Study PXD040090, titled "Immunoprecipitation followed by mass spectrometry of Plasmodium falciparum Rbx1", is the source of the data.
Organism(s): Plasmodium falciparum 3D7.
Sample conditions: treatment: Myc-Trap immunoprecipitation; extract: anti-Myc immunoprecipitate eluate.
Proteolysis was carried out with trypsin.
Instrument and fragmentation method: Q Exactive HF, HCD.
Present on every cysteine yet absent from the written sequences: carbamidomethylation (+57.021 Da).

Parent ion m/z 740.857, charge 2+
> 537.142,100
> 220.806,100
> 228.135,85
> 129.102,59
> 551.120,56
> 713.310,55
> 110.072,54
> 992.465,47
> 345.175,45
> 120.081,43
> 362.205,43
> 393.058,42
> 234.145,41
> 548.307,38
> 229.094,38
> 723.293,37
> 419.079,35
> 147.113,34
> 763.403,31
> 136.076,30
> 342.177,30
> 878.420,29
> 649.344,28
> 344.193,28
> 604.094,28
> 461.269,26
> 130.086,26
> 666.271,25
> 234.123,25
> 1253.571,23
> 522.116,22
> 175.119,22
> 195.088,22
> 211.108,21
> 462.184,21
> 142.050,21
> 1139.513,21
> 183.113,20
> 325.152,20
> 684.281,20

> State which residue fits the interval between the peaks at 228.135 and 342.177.
The residue matching the gap of 114.042 is asparagine (N), residue mass 114.043.

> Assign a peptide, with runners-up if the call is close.
INNFNDNTSVQSK
Probability correct: 0.99

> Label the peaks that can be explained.
147.113 -> y1 +K | 234.145 -> y2 +S | 362.205 -> y3 +Q | 461.269 -> y4 +V | 548.307 -> y5 +S | 649.344 -> y6 +T | 763.403 -> y7 +N | 878.420 -> y8 +D | 992.465 -> y9 +N | 1139.513 -> y10 +F | 1253.571 -> y11 +N | 228.135 -> b2 +IN | 342.177 -> b3 +N | 129.102 -> y1-H2O | 130.086 -> y1-NH3 | 344.193 -> y3-H2O | 345.175 -> y3-NH3 | 211.108 -> b2-NH3 | 325.152 -> b3-NH3 | 229.094 -> internal NN | 120.081 -> immonium F

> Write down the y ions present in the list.
y1, y2, y3, y4, y5, y6, y7, y8, y9, y10 and y11.

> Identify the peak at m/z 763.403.
The peak at m/z 763.403 is assigned to y7, which represents the last 7 residues (NTSVQSK), charge 1+.

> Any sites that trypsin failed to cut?
No missed sites.

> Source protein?
RNA-binding protein, putative (PF3D7_0927600, Q8I2N3), residues 132 to 144.